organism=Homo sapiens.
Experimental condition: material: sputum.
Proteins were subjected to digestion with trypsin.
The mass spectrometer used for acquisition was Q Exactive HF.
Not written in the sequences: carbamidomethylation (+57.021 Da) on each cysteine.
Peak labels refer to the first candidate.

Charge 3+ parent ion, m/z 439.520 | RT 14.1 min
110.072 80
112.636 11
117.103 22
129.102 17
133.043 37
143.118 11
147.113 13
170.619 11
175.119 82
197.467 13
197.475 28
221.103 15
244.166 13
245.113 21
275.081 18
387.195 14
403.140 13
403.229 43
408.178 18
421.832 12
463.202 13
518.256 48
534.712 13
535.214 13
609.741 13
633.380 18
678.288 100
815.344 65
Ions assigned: 678.288 -> y5 | 175.119 -> y1 | 110.072 -> immonium H | 815.344 -> y6 | 518.256 -> y4 | 403.229 -> y3 | 133.043 -> immonium C(cam) | 408.178 -> y6++ | 275.081 -> CN internal | 463.202 -> y7-H2O++ | 403.140 -> CNQ internal
Sequences that fit:
1) VCNQHCDIDR 0.99
Modified residues: only the fixed ones
Chemical formula: C50H81N19O19S2
Calculated mass: 1315.5398 Da
Bonds covered: 5 of 9
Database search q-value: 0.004
Source protein: Mucin-5B (MUC5B, Q9HC84)
Position in protein: 4972-4981
Measured neutral mass: 1315.538 Da
Specificity: one end was not made by the enzyme